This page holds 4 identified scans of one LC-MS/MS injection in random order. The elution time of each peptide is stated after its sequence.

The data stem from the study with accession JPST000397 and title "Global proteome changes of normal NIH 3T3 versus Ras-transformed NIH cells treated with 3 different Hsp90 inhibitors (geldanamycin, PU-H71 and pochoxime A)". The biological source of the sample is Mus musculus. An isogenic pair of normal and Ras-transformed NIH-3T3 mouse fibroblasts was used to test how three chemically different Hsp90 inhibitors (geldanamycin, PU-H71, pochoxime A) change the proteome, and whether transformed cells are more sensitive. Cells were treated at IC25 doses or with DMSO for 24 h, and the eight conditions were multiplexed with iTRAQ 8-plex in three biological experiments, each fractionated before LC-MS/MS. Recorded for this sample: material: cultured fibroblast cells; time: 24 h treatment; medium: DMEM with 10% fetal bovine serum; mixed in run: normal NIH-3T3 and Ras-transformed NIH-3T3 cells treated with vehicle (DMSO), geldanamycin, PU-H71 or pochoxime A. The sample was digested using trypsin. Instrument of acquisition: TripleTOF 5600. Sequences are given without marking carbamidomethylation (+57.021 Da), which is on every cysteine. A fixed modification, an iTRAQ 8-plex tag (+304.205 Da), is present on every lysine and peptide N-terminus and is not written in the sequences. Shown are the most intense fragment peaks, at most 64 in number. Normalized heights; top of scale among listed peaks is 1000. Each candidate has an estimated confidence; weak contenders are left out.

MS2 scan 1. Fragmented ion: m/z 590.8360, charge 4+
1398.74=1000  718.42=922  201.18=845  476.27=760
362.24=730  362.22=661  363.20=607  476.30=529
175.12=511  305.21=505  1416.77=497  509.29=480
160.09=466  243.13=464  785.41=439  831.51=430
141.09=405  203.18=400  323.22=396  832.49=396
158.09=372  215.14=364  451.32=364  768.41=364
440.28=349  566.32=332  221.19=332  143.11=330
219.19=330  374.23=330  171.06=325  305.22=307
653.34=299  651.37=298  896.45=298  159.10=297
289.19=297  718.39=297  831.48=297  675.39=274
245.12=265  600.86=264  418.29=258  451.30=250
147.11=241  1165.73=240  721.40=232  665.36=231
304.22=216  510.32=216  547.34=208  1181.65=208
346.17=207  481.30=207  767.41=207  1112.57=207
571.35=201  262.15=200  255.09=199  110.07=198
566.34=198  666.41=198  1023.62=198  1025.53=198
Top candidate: GFGSDKESILELITSR (very high, 99%)
Ion assignments: 175.12 is y1 | 262.15 is y2 | 363.20 is y3 | 476.27 is y4 | 718.42 is y6 | 831.48 is y7 | 362.24 is b1 | 509.29 is b2 | 566.32 is b3 | 653.34 is b4 | 600.86 is b6^2+ | 665.36 is b7^2+ | 1416.77 is b8 | 245.12 is y2-NH3 | 346.17 is y3-NH3 | 571.35 is y5-H2O | 1398.74 is b8-H2O | 481.30 is a2
RT: 47.0 min

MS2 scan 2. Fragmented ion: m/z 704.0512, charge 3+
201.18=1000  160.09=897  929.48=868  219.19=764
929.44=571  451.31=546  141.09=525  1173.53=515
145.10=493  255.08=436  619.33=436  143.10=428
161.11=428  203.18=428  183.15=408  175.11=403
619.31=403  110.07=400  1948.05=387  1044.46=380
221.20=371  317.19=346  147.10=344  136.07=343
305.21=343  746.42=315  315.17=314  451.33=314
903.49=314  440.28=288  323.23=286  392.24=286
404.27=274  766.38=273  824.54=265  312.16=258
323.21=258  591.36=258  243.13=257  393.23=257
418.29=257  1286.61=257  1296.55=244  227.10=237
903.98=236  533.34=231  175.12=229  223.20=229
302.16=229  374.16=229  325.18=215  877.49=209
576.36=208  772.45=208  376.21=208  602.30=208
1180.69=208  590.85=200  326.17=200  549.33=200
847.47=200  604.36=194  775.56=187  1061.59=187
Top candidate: SKIEDYFPEFAR (very high, 99%)
Ion assignments: 393.23 is y3 | 619.31 is y5 | 766.38 is y6 | 929.44 is y7 | 1044.46 is y8 | 1173.53 is y9 | 1286.61 is y10 | 392.24 is b1 | 824.54 is b2 | 591.36 is b5^2+ | 746.42 is b7^2+ | 602.30 is y5-NH3 | 136.07 is immonium Y | 305.21 is intact tag
RT: 41.4 min

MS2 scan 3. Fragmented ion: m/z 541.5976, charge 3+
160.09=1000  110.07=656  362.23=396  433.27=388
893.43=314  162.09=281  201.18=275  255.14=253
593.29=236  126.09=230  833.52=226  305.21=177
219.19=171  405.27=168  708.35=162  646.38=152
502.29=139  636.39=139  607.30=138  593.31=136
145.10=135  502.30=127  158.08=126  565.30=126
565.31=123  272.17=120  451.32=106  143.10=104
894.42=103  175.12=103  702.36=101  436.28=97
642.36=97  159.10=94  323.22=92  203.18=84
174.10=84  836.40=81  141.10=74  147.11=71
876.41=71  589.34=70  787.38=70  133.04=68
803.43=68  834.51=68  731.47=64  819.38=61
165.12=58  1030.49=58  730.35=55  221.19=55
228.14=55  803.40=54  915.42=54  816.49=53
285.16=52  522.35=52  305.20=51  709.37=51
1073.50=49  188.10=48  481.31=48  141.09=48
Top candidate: GACHGQTGMFPR (very high, 99%)
Ion assignments: 175.12 is y1 | 272.17 is y2 | 607.30 is y5 | 708.35 is y6 | 836.40 is y7 | 893.43 is y8 | 1030.49 is y9 | 362.23 is b1 | 433.27 is b2 | 593.31 is b3 | 730.35 is b4 | 787.38 is b5 | 1073.50 is b8 | 255.14 is y2-NH3 | 819.38 is y7-NH3 | 876.41 is y8-NH3 | 405.27 is a2 | 565.31 is a3 | 702.36 is a4 | 110.07 is immonium H | 305.21 is intact tag
RT: 14.6 min

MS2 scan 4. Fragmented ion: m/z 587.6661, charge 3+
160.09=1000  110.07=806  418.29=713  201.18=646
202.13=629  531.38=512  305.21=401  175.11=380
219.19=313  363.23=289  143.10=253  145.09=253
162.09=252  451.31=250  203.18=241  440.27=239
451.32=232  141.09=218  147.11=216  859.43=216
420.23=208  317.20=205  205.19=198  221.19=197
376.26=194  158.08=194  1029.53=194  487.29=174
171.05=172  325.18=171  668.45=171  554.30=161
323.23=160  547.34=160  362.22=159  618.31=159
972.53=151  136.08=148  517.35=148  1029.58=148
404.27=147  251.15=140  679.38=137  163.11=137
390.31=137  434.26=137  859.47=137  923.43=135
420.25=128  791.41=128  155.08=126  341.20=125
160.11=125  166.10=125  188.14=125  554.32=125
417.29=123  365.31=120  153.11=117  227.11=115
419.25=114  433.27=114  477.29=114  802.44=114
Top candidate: ILHGLGFTPAM(+15.99)QR (high, 95%)
Ion assignments: 618.31 is y5 | 923.43 is y8 | 418.29 is b1 | 531.38 is b2 | 668.45 is b3 | 363.23 is b4^2+ | 554.30 is y5-CH4SO | 972.53 is y9-CH4SO | 390.31 is a1 | 110.07 is immonium H
RT: 34.6 min